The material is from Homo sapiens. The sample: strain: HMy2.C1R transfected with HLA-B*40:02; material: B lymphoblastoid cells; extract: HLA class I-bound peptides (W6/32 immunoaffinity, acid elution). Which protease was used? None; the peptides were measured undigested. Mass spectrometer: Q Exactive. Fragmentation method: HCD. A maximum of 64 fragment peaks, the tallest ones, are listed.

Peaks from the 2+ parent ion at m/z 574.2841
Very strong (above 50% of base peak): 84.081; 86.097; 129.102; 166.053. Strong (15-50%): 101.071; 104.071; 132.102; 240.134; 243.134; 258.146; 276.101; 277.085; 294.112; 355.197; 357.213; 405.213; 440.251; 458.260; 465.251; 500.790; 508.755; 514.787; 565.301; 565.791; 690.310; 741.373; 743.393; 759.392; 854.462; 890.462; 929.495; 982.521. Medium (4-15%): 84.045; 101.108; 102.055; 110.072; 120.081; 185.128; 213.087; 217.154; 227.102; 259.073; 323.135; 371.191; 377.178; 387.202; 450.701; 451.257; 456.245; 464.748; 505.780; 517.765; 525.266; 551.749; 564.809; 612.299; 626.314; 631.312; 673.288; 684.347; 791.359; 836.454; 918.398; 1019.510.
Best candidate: KEVTPEGLQM(ox), high
Formula: C48H82N12O18S; Bond coverage: 7 of 9; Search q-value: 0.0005; Protein match: Bifunctional phosphoribosylaminoimidazole carboxylase/phosphoribosylaminoimidazole succinocarboxamide synthetase (PAICS, P22234); Residues: 235-244; Species: Homo sapiens; Observed mass: 1146.554 Da; Order not shown by the fragments: K1-E2, P5-E6
Peak annotations: 84.045 = imm(E-H2O), 84.081 = imm(K-NH3), 86.097 = imm(L/I), 101.071 = imm(Q), 101.108 = a1, 102.055 = imm(E), 166.053 = y1, 240.134 = b2-H2O, 258.146 = b2, 276.101 = y2-H2O, 277.085 = y2-NH3, 294.112 = y2, 357.213 = b3, 371.191 = b7++, 440.251 = b4-H2O, 458.260 = b4, 525.266 = int. PEGLQ, 626.314 = y6-CH4SO, 673.288 = y6-NH3, 684.347 = b6, 690.310 = y6, 741.373 = b7, 791.359 = y7, 836.454 = b8-H2O, 854.462 = b8, 982.521 = b9
Apparently also in the isolation window: KEFPEKQEL (2+, m/z 574.30): 132.102 = y1, 405.213 = b3, 631.312 = b5, 743.393 = y6, 890.462 = y7, 1019.510 = y8